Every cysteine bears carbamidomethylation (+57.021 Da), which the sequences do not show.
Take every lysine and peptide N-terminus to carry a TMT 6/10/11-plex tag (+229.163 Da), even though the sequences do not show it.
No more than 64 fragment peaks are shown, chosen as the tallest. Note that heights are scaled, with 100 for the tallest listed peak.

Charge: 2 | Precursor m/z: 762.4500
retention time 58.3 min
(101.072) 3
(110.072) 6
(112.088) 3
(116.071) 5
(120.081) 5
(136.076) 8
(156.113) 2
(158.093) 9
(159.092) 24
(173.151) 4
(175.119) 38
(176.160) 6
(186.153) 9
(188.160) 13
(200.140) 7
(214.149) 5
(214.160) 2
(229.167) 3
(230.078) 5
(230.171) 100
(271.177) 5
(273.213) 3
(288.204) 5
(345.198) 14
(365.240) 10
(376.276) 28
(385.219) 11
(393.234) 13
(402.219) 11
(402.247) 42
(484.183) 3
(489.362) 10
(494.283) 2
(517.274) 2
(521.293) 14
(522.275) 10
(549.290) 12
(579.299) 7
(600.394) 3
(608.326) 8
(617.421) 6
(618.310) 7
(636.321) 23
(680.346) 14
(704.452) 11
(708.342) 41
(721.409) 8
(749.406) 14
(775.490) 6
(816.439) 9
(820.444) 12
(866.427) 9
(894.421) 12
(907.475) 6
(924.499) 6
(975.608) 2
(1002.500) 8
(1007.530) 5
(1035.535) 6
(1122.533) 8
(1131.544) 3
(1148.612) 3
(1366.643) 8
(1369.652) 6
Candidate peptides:
1) DGFSLASQLK [secure]
Modifications: only the fixed ones | Formula: C63[13C]8H116N14[15N]2O20 | Theoretical neutral mass: 1522.8761 Da | Mass error: +6.1 ppm | Explained intensity: 44% | Cleavages seen: 9 of 9 | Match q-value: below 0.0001 | Source protein: Unconventional myosin-XVIIIa (Myo18a, Q9JMH9) | Residues: 358-367 | Measured neutral mass: 1522.885 Da
Fragment matches: {"immonium Q": 101.072, "immonium F": 120.081, "cleaved tag": 230.171, "b1": 345.198, "y1": 376.276, "b2": 402.219, "y2": 489.362, "a3": 521.293, "b3": 549.290, "y3-NH3": 600.394, "a4": 608.326, "y3": 617.421, "b4-H2O": 618.310, "b4": 636.321, "y4": 704.452, "a5": 721.409, "b5": 749.406, "y5": 775.490, "b6": 820.444, "b7": 907.475, "y7": 975.608, "b8": 1035.535, "b9": 1148.612}
Likely interfering peptide: YEGEWLDNLR (2+), giving y1 175.119, y2 288.204, y3 402.247, y4 517.274, b2 522.275, b3 579.299, b4 708.342, y6 816.439, b5 894.421, y8 1002.500, b7 1122.533, y9 1131.544

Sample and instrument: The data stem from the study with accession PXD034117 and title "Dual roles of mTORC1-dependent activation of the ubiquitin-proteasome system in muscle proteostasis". Origin (species): Mus musculus. Digest: trypsin. Recorded on Q Exactive HF.